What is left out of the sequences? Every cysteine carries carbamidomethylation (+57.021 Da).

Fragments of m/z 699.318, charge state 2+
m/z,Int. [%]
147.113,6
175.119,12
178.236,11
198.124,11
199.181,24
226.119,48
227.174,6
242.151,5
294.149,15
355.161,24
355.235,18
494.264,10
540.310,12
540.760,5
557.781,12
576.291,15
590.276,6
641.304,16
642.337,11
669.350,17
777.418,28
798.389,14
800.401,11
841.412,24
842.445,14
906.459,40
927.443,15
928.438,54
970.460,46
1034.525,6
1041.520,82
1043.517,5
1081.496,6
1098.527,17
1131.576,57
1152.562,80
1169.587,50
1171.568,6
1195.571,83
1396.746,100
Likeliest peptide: SDPQESIM(ox)SLM(ox)K
Confidence in the match: very high
Other candidates: none
Modifications: oxidation on M8 and oxidation on M11; Formula: C56H96N14O23S2; Calculated monoisotopic mass: 1396.6214 Da; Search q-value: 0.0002; Stretches of unproven order: S1-D2, S6-I7, S9-L10
Peak labels: [(147.113, "y1"), (294.149, "y2"), (355.161, "internal PQE"), (494.264, "y4"), (540.760, "y9-H2O++"), (641.304, "y5"), (777.418, "y7-CH4SO"), (841.412, "y7"), (906.459, "y8-CH4SO"), (970.460, "y8"), (1034.525, "y9-CH4SO"), (1081.496, "y9-NH3"), (1098.527, "y9"), (1131.576, "y10-CH4SO"), (1195.571, "y10")]

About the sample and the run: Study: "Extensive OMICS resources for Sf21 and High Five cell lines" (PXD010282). Species listed for the study: Spodoptera frugiperda and Trichoplusia ni. Conditions of this sample: strain: High Five; material: cells; extract: tryptic peptides, high pH reversed-phase prefractionated; method: MaxQuant Andromeda peak list, HCD FTMS. The peptides result from digestion with trypsin. Fragment peaks have been charge-reduced to 1+ wherever their charge could be determined.